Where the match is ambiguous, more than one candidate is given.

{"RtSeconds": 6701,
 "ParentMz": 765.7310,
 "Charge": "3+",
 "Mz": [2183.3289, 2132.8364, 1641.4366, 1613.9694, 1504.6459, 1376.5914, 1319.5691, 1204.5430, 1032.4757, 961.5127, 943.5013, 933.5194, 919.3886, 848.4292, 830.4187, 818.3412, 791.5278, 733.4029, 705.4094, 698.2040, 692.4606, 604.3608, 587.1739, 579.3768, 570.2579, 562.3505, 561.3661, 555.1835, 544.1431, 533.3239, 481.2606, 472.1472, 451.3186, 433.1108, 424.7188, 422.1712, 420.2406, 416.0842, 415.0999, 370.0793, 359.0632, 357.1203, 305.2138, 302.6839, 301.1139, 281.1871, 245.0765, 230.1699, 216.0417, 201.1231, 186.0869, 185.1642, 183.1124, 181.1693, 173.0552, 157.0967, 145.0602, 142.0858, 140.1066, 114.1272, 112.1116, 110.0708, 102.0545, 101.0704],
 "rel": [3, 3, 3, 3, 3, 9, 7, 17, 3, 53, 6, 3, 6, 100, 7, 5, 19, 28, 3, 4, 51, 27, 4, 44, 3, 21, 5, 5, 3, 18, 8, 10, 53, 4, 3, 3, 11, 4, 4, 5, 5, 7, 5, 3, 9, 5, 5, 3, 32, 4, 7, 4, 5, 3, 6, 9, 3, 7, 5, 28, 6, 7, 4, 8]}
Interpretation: [+304.2071]-DLAEDLY[+79.9663]DGQVLQK[+304.2071]
Probability correct: 0.99
Modifications: a TMTpro tag on the N-terminus, phosphorylation on Y7 and a TMTpro tag on K14
Molecular formula: C86[13C]14H162N19[15N]4O35P
Calculated mass: 2294.1692 Da
Intensity explained: 79%
Cleavages seen: 13 of 13
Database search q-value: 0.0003
Protein match: Alpha-parvin (PARVA, Q9NVD7)
Observed mass: 2294.171 Da
Peak annotations:
immonium Q: 101.0704
immonium E: 102.0545
internal DG-CO: 145.0602
internal DG: 173.0552
internal GQ: 186.0869
immonium Y(ph): 216.0417
internal ED: 245.0765
internal DGQ: 301.1139
whole tag: 305.2138
internal LY[+79.9663]: 357.1203
internal Y[+79.9663]D: 359.0632
internal Y[+79.9663]DG: 416.0842
b1+: 420.2406
y1+: 451.3186
internal DLY[+79.9663]: 472.1472
b2+: 533.3239
internal Y[+79.9663]DGQ: 544.1431
y2-H2O+: 561.3661
y2-NH3+: 562.3505
y2+: 579.3768
internal DLY[+79.9663]D: 587.1739
b3+: 604.3608
y3+: 692.4606
a4+: 705.4094
b4+: 733.4029
y4+: 791.5278
b5-H2O+: 830.4187
b5+: 848.4292
a6+: 933.5194
b6-H2O+: 943.5013
b6+: 961.5127
b7+: 1204.5430
b8+: 1319.5691
b9+: 1376.5914
b10+: 1504.6459

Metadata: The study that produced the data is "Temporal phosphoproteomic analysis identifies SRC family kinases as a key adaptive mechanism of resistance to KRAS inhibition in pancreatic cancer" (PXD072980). organism=Homo sapiens. Experimental condition: strain: SW1990; material: pancreatic cancer cells. Protease used: trypsin. MS instrument: Orbitrap Exploris 480 | fragmentation: HCD.